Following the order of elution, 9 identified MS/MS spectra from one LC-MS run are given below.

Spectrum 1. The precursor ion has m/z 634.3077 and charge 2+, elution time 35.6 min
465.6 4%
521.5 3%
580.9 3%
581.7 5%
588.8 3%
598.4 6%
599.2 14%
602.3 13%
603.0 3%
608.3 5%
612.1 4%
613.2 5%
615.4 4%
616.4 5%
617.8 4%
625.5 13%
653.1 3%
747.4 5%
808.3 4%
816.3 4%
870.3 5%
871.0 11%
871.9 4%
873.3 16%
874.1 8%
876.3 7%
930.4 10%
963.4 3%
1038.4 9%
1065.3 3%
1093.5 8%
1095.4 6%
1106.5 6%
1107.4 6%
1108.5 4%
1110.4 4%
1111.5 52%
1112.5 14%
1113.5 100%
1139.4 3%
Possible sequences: {"(tmtpro)-STC(cam)YGGYR": "90%"}
Modified residues: a TMTpro tag on the N-terminus and carbamidomethylation on C3; Source protein: Fibrillin-1 (Fbn1, Q61554); Species: Mus musculus
Interpreted peaks:
b5 873.3
p-H2O++ 625.5
b6 930.4
b7 1093.5
b5 M+1 874.1
y7 876.3
b4 816.3
y5 615.4

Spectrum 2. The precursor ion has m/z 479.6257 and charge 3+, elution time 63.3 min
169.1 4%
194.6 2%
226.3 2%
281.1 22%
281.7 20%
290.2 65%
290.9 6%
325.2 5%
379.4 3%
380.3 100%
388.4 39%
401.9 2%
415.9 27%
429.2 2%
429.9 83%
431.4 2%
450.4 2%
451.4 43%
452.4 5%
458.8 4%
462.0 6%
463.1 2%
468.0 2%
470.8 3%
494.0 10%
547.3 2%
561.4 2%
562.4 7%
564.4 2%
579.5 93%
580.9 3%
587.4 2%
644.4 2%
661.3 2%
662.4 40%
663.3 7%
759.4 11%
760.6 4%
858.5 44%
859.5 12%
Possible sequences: {"(tmtpro)-ELDPVQK(tmtpro)": "99%"}
Modified residues: a TMTpro tag on the N-terminus and a TMTpro tag on K7
Interpreted peaks:
b4++ 380.3
y2 579.5
b5++ 429.9
y2++ 290.2
b5 858.5
y1 451.4
b3 662.4
y4++ 388.4
b5 M+1 859.5
b4 759.4
b6++ 494.0
b3 M+1 663.3
y2-NH3 562.4
y1 M+1 452.4
y4-H2O++ 379.4

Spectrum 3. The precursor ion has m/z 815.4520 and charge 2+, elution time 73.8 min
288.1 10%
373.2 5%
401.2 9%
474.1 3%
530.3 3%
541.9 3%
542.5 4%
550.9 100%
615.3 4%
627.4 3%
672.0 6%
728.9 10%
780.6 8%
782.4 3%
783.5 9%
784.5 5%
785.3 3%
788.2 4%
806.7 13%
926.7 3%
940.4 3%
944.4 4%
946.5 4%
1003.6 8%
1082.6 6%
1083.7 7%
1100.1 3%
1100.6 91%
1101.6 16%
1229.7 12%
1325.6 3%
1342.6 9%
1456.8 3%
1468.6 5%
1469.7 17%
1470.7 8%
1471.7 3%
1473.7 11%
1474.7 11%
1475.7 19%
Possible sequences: {"(ac)-MNLEPPK(tmtpro)GEIR": "99%"}
Modified residues: acetylation on the N-terminus and a TMTpro tag on K7; Source protein: Retinal rod rhodopsin-sensitive cGMP 3',5'-cyclic phosphodiesterase subunit gamma (Pde6g, P09174); Species: Mus musculus
Interpreted peaks:
y7++ 550.9
y7 1100.6
y7 M+1 1101.6
p-H2O++ 806.7
y8 1229.7
y2 or b2 288.1
y10++ 728.9
b9 1342.6
b3 401.2
y6 1003.6
y7-NH3 1083.7
y7-H2O 1082.6
a3 373.2
y8++ 615.3
y10 1456.8
b9-NH3 1325.6
b5 627.4
y7-H2O++ 541.9
y4 474.1
b4 530.3

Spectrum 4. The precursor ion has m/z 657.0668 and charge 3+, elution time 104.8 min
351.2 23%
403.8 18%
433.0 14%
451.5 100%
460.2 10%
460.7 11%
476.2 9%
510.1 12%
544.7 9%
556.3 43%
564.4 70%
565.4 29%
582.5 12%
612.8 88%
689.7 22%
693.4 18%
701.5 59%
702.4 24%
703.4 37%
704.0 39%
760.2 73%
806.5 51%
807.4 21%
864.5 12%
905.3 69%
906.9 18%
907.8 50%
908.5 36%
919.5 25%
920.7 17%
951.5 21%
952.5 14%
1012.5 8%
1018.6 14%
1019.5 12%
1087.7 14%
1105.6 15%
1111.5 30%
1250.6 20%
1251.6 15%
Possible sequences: {"(tmtpro)-TVMGILVSYHIK(tmtpro)": "99%"}
Modified residues: a TMTpro tag on the N-terminus and a TMTpro tag on K12; Source protein: S-arrestin (Sag, P20443); Species: Mus musculus
Interpreted peaks:
b6-H2O++ or y1 451.5
b11++ 760.2
y2 564.4
y3 701.5
b5 806.5
b10++ 703.4
y2 M+1 565.4
b6 919.5
y3 M+1 702.4
y6+++ or y3++ 351.2
b5 M+1 807.4
y5 951.5
b4 693.4
b5++ 403.8
b6 M+1 920.7
b8 1105.6
b8-H2O 1087.7
y4++ 433.0
y5 M+1 952.5
b7 1018.6
y4 864.5
y7++ 582.5
b7++ 510.1
b6++ 460.7
y5++ 476.2

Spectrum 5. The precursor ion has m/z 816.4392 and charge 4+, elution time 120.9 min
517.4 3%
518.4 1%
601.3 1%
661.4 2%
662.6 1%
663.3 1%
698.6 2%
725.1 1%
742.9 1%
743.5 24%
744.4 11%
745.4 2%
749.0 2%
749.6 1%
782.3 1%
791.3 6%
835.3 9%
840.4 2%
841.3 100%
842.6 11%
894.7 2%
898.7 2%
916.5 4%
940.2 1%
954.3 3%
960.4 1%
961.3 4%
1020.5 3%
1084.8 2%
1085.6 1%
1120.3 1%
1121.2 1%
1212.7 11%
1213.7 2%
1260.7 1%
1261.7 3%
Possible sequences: {"(tmtpro)-VLPEPPSAEDQLWTAPELLRDPSLER": "90%"}
Modified residues: a TMTpro tag on the N-terminus; Source protein: Retinal guanylyl cyclase 1 (Gucy2e, P52785); Species: Mus musculus
Interpreted peaks:
b4 743.5
b4 M+1 744.4
b2 517.4
y18++ 1084.8
b2 M+1 518.4

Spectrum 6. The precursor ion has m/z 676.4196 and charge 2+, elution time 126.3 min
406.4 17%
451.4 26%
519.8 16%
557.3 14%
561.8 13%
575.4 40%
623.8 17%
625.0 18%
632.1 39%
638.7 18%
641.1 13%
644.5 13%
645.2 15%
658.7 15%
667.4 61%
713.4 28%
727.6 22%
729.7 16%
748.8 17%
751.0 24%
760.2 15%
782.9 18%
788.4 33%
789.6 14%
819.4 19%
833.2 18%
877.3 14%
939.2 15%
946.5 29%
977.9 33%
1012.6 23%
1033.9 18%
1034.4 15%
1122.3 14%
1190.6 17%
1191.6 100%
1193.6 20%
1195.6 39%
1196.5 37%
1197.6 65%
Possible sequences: {"(tmtpro)-TILTMLLSR": "90%"}
Modified residues: a TMTpro tag on the N-terminus; Source protein: Cullin-9 (Cul9, Q80TT8); Species: Mus musculus
Interpreted peaks:
p-H2O++ 667.4
b3 632.1
y8 946.5
y7 833.2
b1 406.4

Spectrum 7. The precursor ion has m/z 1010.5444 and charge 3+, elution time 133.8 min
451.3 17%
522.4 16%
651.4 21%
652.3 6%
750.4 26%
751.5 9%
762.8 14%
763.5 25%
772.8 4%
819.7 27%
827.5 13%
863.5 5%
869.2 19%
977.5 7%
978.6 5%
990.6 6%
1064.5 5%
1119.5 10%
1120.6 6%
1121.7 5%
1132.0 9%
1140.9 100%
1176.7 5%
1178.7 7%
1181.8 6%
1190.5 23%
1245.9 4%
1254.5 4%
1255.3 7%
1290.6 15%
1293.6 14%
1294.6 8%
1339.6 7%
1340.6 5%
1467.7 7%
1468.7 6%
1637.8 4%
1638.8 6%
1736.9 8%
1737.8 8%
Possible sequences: {"(tmtpro)-VYFIYEGYQGLVDGGSNIVEAK(tmtpro)": "99%"}
Modified residues: a TMTpro tag on the N-terminus and a TMTpro tag on K22; Source protein: ATP-dependent 6-phosphofructokinase, platelet type (Pfkp, Q9WUA3); Species: Mus musculus
Interpreted peaks:
b18++ 1140.9
b11++ 819.7
y4 750.4
b19++ 1190.5
y3 651.4
b12++ 869.2
y1 451.3
y2 522.4
b21++ 1290.6
b10++ 762.8
y10 1293.6
b4 827.5
b6 1119.5
y4 M+1 751.5
b18-H2O++ or b18-NH3++ 1132.0
b12 M+1 1737.8
b12 1736.9
y10 M+1 1294.6
b9 1467.7
y9 1178.7
y6 977.5
b8 1339.6
b6 M+1 1120.6
y3 M+1 652.3
b5 990.6
b11 M+1 1638.8
b9 M+1 1468.7
y5 863.5
b7 1176.7
y7 1064.5
y6 M+1 978.6
b8 M+1 1340.6
b11 1637.8
b20++ 1254.5

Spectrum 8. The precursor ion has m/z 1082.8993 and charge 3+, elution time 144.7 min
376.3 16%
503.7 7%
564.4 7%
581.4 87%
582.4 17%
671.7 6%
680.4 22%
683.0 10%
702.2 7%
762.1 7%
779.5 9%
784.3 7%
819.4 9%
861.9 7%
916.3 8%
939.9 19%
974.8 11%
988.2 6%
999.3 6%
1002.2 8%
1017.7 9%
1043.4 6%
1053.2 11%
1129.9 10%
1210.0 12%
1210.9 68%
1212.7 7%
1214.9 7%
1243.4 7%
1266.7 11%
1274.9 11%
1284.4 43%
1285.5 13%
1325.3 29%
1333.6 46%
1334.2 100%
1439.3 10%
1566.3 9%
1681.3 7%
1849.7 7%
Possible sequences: {"(tmtpro)-APSDSGPGTSFLGSDPAWASNLFVPLPVR": "90%"}
Modified residues: a TMTpro tag on the N-terminus; Source protein: Phytanoyl-CoA dioxygenase domain-containing protein 1 (Phyhd1, Q9DB26); Species: Mus musculus
Interpreted peaks:
y5 581.4
b22++ 1210.9
b24++ 1333.6
b23++ 1284.4
y6 680.4
y5 M+1 582.4
b1 376.3
b19++ 1053.2
b23-H2O++ 1274.9
b6 819.4
b18++ 1017.7
y5-NH3 564.4
y23++ 1214.9
y11 1212.7
y14++ 784.3
y24++ 1243.4
y19++ 1043.4

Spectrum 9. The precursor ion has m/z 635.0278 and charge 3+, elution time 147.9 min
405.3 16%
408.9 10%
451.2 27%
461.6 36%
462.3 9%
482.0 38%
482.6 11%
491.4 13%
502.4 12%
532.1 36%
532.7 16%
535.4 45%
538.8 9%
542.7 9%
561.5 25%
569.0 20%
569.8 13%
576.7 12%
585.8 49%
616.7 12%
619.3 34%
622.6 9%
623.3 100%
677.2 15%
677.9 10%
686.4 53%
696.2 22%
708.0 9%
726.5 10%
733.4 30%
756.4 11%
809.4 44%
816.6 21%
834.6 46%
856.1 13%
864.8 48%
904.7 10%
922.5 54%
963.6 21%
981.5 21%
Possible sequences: {"(tmtpro)-LYDLLFTNSPFLR": "99%"}
Modified residues: a TMTpro tag on the N-terminus; Source protein: Protein Aster-B (Gramd1b, Q80TI0); Species: Mus musculus
Interpreted peaks:
b5 922.5
b9++ 686.4
b7++ 585.8
b12++ 864.8
y7 834.6
b6++ 535.4
b4 809.4
y4 532.1
y5 619.3
y6 733.4
b3 696.2
y8 981.5
b12-H2O++ 856.1
y8++ 491.4

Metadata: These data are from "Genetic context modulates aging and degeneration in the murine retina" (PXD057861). Source organism: Mus musculus. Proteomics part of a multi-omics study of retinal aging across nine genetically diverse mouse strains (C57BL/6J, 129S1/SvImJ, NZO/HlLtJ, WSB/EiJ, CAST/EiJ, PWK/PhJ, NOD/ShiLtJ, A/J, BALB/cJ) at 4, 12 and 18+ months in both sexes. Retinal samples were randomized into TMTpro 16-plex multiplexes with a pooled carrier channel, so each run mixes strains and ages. Recorded for this sample: material: retina; mixed conditions: nine mouse strains at 4, 12 and 18 months, both sexes, plus pooled carrier channel. The proteins were cleaved with trypsin. Instrument = Orbitrap Eclipse; fragmentation = CID. Fragments were measured at unit resolution, so match them within 0.5 m/z.